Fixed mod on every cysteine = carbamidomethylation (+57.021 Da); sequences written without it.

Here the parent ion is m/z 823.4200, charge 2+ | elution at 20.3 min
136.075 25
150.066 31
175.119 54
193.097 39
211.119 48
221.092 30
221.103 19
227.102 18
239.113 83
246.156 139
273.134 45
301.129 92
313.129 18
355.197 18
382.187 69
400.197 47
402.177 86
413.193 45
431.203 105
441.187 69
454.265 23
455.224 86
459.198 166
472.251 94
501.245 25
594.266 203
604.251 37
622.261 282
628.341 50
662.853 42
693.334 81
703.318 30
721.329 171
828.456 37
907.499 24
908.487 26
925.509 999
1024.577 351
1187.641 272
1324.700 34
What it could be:
  GYTHYVPSLGVPEAR, 99%
Molecular formula: C75H112N20O22 | Calculated monoisotopic mass: 1644.8260 Da | Precursor error: -0.3 ppm | Matched intensity: 96% | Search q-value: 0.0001 | Protein match: Aminotransferase (COPRO5265_1194, B5Y9Q5) | Taxon: Coprothermobacter proteolyticus | Observed mass: 1644.825 Da
Assignments: 136.075 -> immonium Y | 175.119 -> y1 | 193.097 -> a2 | 211.119 -> int(TH-CO) | 221.092 -> b2 | 221.103 -> int(TH-H2O) | 227.102 -> int(PE) | 239.113 -> int(TH) | 246.156 -> y2 | 273.134 -> int(HY-CO) | 301.129 -> int(HY) | 355.197 -> int(PSLG) | 400.197 -> int(HYV) | 402.177 -> int(YTH) | 431.203 -> a4 | 441.187 -> b4-H2O | 454.265 -> int(PSLGV) | 455.224 -> y4-NH3 | 459.198 -> b4 | 472.251 -> y4 | 501.245 -> int(THYV) | 594.266 -> a5 | 604.251 -> b5-H2O | 622.261 -> b5 | 628.341 -> y6 | 662.853 -> y12^2 | 693.334 -> a6 | 703.318 -> b6-H2O | 721.329 -> b6 | 828.456 -> y8 | 907.499 -> y9-H2O | 908.487 -> y9-NH3 | 925.509 -> y9 | 1024.577 -> y10 | 1187.641 -> y11 | 1324.700 -> y12

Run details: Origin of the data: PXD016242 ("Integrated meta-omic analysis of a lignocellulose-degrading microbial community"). Conditions of this sample: organism: SEM1b microbial consortium (Ruminiclostridium thermocellum, Coprothermobacter proteolyticus, Methanothermobacter thermautotrophicus and others); material: cells from culture; medium: spruce cellulose medium; time: 13 h. The sample was digested using trypsin. Acquisition details: instrument Q Exactive, fragmentation HCD.